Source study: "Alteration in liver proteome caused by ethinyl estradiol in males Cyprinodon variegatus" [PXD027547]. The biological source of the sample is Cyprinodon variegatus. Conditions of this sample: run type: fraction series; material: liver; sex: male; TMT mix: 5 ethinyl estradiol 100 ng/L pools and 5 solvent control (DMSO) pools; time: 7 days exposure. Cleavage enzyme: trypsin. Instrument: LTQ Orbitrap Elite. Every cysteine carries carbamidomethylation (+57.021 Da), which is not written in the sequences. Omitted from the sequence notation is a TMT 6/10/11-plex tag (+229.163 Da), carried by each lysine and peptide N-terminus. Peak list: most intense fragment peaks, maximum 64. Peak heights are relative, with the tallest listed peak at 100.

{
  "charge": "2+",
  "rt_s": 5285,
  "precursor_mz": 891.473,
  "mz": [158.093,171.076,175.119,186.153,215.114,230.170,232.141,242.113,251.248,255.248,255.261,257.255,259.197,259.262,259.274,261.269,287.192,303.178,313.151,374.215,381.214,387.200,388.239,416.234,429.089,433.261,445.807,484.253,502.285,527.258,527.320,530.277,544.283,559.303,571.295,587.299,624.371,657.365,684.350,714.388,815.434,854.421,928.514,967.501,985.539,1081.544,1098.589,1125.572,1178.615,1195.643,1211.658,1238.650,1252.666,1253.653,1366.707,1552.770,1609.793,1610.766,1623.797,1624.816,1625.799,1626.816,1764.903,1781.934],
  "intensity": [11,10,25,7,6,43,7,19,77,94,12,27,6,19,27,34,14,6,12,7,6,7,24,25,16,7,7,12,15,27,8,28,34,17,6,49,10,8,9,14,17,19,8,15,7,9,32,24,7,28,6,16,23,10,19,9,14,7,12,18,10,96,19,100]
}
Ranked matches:
1. GENGPP[+15.9949]GLTGLP[+15.9949]GAAGR - likely, 75%
2. other - unlikely, 25%
Peak annotations: 158.093 is y1-NH3, 171.076 is internal-P[+15.9949]G, 175.119 is y1, 215.114 is y2-NH3, 230.170 is cleaved tag, 232.141 is y2, 242.113 is internal-P[+15.9949]GA, 259.197 is a1, 287.192 is b1, 303.178 is y3, 313.151 is internal-P[+15.9949]GAA, 374.215 is y4, 381.214 is internal-PP[+15.9949]GL, 388.239 is a2, 416.234 is b2, 502.285 is a3, 527.258 is y6-NH3, 530.277 is b3, 544.283 is y6, 559.303 is a4, 587.299 is b4, 657.365 is y7, 684.350 is b5, 714.388 is y8, 815.434 is y9, 854.421 is b7, 928.514 is y10, 967.501 is b8, 985.539 is y11, 1098.589 is y12, 1125.572 is b10, 1178.615 is y13-NH3, 1195.643 is y13, 1238.650 is b11, 1252.666 is y14, 1366.707 is y15, 1781.934 is p